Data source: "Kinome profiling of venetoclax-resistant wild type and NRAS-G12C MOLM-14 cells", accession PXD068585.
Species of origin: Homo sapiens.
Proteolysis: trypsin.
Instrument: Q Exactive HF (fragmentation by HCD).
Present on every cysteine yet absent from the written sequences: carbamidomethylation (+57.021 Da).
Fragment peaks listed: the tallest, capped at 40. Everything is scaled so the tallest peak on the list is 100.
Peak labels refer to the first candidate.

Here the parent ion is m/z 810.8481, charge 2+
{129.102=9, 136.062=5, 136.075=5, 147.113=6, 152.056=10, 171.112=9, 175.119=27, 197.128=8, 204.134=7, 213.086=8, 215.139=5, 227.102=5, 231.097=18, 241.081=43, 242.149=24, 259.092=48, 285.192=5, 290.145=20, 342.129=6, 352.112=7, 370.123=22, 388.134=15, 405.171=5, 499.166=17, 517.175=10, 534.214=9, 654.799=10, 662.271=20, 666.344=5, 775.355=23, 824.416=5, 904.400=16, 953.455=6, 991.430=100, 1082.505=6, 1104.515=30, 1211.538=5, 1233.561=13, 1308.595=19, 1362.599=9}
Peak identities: y1 +R at 175.119, y2 +D at 290.145, y3 +D at 405.171, y4 +E at 534.214, y5 +Q at 662.271, y6 +L at 775.355, y7 +E at 904.400, y8 +S at 991.430, y9 +I at 1104.515, y10 +E at 1233.561, y11 +E at 1362.599, b2 +EE at 259.092, b3 +E at 388.134, b4 +E at 517.175, b2-H2O at 241.081, b3-H2O at 370.123, b4-H2O at 499.166, a2 at 231.097, internal LQ at 242.149
Match: EEEEISELQEDDR
Conf.: firm
Mods: none | Chemical formula: C64H101N17O32 | Theoretical neutral mass: 1619.6799 Da | Bonds covered: 11 of 12 | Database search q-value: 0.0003 | Measured neutral mass: 1619.682 Da | Residues the ladder does not order: none